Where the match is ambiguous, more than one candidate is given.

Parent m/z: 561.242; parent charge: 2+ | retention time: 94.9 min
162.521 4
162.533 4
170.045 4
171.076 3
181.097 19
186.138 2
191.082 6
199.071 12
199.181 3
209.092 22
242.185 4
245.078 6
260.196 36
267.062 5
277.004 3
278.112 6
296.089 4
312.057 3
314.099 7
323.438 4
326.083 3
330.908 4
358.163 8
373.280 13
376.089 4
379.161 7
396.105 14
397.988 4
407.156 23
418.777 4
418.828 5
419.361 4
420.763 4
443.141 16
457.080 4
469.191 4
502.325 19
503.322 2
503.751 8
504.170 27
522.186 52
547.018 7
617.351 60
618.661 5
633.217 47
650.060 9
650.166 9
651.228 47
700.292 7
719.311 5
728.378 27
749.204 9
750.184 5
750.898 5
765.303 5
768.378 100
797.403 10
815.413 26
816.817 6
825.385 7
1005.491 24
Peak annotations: {"260.20": "y2 +IK", "373.28": "y3 +I", "502.33": "y4 +E", "617.35": "y5 +D", "209.09": "b2 +[Gln->pyro-Glu]-QP", "376.09": "b3 +S[Phospho]", "749.20": "b6 +EDE", "242.19": "y2-H2O", "728.38": "y6-H2O", "815.41": "y7-H3PO4", "191.08": "b2-H2O", "278.11": "b3-H3PO4", "407.16": "b4-H3PO4", "522.19": "b5-H3PO4", "651.23": "b6-H3PO4", "181.10": "a2", "245.08": "ED internal", "358.16": "DEI internal"}
Peptide candidates:
1. [Gln->pyro-Glu]-QPS[Phospho]EDEIIK	99%
Modifications: cyclisation to pyroglutamate on the N-terminus and phosphorylation on S3; Calculated mass: 1120.4689 Da; Intensity explained: 48%

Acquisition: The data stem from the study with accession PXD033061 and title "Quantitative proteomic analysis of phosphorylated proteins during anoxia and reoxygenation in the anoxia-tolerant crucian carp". Organism: Carassius carassius. Recorded for this sample: material: brain; extract: phosphopeptides (TiO2 enrichment). The proteins underwent trypsin digestion. The data come from Q Exactive.